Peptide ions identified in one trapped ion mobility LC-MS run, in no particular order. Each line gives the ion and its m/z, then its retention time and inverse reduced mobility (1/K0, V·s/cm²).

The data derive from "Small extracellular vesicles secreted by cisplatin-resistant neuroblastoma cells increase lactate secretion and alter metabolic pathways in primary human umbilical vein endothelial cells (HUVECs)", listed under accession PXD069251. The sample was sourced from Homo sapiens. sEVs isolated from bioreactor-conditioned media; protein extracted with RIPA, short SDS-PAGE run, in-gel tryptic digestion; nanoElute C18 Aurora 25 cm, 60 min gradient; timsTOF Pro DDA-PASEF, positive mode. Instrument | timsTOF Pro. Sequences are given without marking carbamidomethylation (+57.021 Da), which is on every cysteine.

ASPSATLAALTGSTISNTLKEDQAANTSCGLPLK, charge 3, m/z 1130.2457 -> 1/K0 1.308, RT 49.4 min
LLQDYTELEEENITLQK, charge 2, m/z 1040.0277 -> 1/K0 1.180, RT 40.0 min
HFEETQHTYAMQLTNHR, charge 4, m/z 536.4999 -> 1/K0 0.837, RT 16.7 min
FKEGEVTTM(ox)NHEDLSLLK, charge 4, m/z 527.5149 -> 1/K0 0.863, RT 25.2 min
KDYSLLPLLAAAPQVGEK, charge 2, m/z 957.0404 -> 1/K0 1.173, RT 45.7 min
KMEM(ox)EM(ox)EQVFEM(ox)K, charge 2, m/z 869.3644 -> 1/K0 1.075, RT 16.3 min
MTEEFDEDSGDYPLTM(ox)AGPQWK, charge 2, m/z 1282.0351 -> 1/K0 1.267, RT 38.9 min
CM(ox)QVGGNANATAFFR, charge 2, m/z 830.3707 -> 1/K0 1.061, RT 28.9 min
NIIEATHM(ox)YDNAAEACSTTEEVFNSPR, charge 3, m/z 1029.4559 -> 1/K0 1.216, RT 34.4 min
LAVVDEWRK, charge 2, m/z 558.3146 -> 1/K0 0.900, RT 23.2 min
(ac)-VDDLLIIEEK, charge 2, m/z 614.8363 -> 1/K0 0.939, RT 47.5 min
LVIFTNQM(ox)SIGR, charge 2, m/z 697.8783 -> 1/K0 0.981, RT 32.4 min
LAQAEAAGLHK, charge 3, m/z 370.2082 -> 1/K0 0.713, RT 10.9 min
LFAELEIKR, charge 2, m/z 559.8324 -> 1/K0 0.923, RT 28.3 min
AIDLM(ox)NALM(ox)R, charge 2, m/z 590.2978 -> 1/K0 0.905, RT 30.0 min
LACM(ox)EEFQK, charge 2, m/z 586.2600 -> 1/K0 0.891, RT 14.6 min
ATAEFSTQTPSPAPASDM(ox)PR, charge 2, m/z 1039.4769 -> 1/K0 1.156, RT 22.3 min
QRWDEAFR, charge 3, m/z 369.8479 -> 1/K0 0.729, RT 20.1 min
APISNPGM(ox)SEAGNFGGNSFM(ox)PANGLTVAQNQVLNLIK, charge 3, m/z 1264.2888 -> 1/K0 1.175, RT 54.4 min
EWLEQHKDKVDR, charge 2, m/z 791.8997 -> 1/K0 1.020, RT 10.7 min
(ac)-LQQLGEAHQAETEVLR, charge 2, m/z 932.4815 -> 1/K0 1.144, RT 30.5 min
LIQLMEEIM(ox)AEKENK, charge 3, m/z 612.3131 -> 1/K0 0.892, RT 35.1 min
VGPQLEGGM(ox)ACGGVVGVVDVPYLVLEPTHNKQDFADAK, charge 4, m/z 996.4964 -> 1/K0 1.115, RT 47.9 min
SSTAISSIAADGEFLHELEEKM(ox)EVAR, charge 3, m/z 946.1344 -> 1/K0 1.118, RT 43.0 min
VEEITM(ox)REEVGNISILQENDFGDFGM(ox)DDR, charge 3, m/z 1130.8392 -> 1/K0 1.043, RT 43.7 min
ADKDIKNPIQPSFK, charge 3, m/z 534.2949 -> 1/K0 0.852, RT 18.8 min
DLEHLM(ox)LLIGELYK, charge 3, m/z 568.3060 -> 1/K0 0.842, RT 54.9 min
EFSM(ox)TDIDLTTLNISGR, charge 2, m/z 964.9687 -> 1/K0 1.141, RT 43.0 min
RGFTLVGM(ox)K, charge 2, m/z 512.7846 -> 1/K0 0.850, RT 16.9 min
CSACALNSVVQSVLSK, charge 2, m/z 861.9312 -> 1/K0 1.093, RT 44.7 min
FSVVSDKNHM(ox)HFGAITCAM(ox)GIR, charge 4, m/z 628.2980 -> 1/K0 0.866, RT 24.5 min
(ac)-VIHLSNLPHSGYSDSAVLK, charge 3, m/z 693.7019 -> 1/K0 0.898, RT 37.5 min
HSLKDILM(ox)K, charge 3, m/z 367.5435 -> 1/K0 0.697, RT 18.1 min
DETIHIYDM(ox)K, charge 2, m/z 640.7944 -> 1/K0 0.942, RT 20.0 min
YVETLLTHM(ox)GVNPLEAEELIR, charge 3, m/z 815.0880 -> 1/K0 0.958, RT 45.8 min
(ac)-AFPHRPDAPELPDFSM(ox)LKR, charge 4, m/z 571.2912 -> 1/K0 0.885, RT 36.3 min
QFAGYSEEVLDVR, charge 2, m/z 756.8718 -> 1/K0 1.030, RT 34.7 min
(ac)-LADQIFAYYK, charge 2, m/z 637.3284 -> 1/K0 0.966, RT 44.4 min
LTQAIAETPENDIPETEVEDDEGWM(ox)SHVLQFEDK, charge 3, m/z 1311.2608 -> 1/K0 1.118, RT 44.7 min
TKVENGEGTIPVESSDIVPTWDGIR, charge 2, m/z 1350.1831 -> 1/K0 1.350, RT 40.8 min
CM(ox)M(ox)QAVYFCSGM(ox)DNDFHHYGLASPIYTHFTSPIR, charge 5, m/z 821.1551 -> 1/K0 1.040, RT 40.2 min
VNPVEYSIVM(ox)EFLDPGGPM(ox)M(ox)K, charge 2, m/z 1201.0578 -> 1/K0 1.278, RT 56.1 min
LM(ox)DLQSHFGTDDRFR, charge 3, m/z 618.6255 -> 1/K0 0.873, RT 23.6 min
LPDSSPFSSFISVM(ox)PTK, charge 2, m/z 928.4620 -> 1/K0 1.118, RT 45.6 min
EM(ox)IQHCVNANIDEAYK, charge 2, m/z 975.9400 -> 1/K0 1.131, RT 21.0 min
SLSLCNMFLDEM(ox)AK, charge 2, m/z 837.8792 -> 1/K0 1.064, RT 44.1 min
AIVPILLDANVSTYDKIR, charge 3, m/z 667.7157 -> 1/K0 0.938, RT 45.5 min
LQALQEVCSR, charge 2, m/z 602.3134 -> 1/K0 0.898, RT 21.5 min
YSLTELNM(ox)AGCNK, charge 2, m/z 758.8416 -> 1/K0 1.008, RT 25.1 min
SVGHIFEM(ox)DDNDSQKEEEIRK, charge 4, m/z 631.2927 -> 1/K0 0.841, RT 16.9 min
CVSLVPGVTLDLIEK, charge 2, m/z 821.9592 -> 1/K0 1.080, RT 50.6 min
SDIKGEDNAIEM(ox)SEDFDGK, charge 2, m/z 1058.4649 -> 1/K0 1.137, RT 23.1 min
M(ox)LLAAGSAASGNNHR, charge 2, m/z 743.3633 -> 1/K0 1.057, RT 11.6 min
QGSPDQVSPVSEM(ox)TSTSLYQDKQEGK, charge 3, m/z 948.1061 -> 1/K0 0.985, RT 22.4 min
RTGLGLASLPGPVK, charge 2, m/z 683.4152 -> 1/K0 0.988, RT 29.6 min